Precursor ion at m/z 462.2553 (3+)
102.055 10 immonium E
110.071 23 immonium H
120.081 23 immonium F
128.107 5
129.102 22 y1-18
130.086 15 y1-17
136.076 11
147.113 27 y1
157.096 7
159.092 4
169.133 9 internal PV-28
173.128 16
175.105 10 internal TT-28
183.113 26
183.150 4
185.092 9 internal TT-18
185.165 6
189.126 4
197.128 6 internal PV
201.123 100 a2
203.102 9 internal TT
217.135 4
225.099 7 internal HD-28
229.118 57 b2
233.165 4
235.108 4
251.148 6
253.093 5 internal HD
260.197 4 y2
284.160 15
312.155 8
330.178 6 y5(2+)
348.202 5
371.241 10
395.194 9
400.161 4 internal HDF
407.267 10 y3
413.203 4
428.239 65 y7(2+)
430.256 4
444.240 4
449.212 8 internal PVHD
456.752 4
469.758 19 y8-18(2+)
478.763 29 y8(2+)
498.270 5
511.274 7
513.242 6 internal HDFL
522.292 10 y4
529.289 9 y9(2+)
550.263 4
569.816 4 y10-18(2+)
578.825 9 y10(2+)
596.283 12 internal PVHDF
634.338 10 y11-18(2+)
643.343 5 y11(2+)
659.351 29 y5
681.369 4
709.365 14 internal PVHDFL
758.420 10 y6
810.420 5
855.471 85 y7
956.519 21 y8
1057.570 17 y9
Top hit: VEVTTPVHDFLK
Estimated confidence: near certain
PTMs: none | Formula: C64H101N15O19 | Monoisotopic mass: 1383.7398 Da | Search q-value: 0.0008 | Specificity: one end was not made by the enzyme

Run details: Conditions of this sample: run type: standard; material: synthetic tryptic peptide pool. Note that the data were acquired on Orbitrap Fusion ETD with HCD fragmentation. Source: synthetic peptides.